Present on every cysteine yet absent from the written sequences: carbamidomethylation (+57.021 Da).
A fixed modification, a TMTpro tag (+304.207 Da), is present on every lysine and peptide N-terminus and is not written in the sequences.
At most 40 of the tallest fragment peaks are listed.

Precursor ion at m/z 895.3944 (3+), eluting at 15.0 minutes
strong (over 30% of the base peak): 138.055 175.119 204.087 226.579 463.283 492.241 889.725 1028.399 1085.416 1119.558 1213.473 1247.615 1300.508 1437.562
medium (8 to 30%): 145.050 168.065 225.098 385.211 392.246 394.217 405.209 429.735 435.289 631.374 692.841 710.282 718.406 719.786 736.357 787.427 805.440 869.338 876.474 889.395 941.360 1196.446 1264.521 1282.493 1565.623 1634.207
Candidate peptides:
1. SAPASSAAGDQHSQGSCSSDSTER | 0.99
Molecular formula: C97[13C]7H167N33[15N]2O46S | Monoisotopic mass: 2683.1701 Da | Precursor error: -3.2 ppm | Source protein: YY1-associated factor 2 (Yaf2, Q99LW6) | Protein's organism: Mus musculus
Peak labels: 175.12 y1, 405.21 y3, 492.24 y4, 941.36 y8, 1028.40 y9, 1085.42 y10, 1213.47 y11, 1300.51 y12, 1437.56 y13, 1565.62 y14, 869.34 y16^2+, 392.25 b1, 463.28 b2, 631.37 b4, 718.41 b5, 805.44 b6, 876.47 b7, 1119.56 b10, 1247.62 b11, 692.84 b12^2+, 736.36 b13^2+, 1196.45 y11-NH3, 1282.49 y12-H2O, 710.28 y13-H2O^2+, 787.43 b6-H2O, 435.29 a2, 889.40 parent-H2O^3+, 889.73 parent-NH3^3+, 225.10 internal HS

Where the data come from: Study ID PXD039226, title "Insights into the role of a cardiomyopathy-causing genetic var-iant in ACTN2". Biological source: Mus musculus. E15.5 ventricular samples prepared and TMTpro 16-plex labelled with the EasyPep mini MS sample prep kit; LC-MS/MS on a Q Exactive HF; Proteome Discoverer 2.2 search against UniProt at 5% FDR. Recorded for this sample: strain: C57BL/6J; material: embryonic heart ventricle; time: embryonic day 15.5; multiplexed genotypes: wild type and homozygous Actn2 p.Met228Thr (6 each). Digest: trypsin. The instrument used was Q Exactive HF.